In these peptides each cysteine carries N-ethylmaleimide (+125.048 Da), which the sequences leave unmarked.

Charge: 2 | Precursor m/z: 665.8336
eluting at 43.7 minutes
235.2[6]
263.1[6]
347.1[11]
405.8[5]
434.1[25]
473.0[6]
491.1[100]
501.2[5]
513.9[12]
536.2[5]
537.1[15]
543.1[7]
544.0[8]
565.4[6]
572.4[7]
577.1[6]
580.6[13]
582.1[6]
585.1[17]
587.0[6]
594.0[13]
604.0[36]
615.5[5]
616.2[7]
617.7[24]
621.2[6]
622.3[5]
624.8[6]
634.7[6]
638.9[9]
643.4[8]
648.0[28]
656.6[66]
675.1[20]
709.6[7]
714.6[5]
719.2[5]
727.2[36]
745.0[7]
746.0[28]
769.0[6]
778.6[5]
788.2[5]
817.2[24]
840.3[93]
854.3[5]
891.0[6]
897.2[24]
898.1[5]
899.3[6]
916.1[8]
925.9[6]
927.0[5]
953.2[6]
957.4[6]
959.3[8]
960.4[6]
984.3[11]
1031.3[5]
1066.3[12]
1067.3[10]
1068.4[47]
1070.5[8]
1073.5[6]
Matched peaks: 491.1 is y(5), 840.3 is b(9), 656.6 is p-H2O(2+), 727.2 is b(8), 604.0 is y(6), 746.0 is y(8), 434.1 is y(4), 817.2 is y(9), 897.2 is b(10), 675.1 is y(7), 585.1 is b(6), 580.6 is y(12)(2+), 513.9 is b(5), 347.1 is y(3), 984.3 is b(11), 899.3 is y(10)-NH3, 587.0 is y(6)-NH3, 473.0 is y(5)-H2O, 898.1 is b(10) 13C, 1031.3 is y(11)
Suggested sequence: AVEDVAAALGSDGR
Match confidence: 99%
Not ruled out: -
Modifications: none | Formula: C54H91N17O22 | Calculated monoisotopic mass: 1329.6525 Da | Explained intensity: 59% | Bonds covered: 9 of 13 | Observed mass: 1329.653 Da | Residues the ladder does not order: A1-V2, D4-V5, D12-R14

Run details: The protein sample was treated with trypsin for digestion. For these measurements the instrument was Orbitrap Fusion Lumos and fragmentation was done by CID. Fragment tolerance: 0.5 m/z.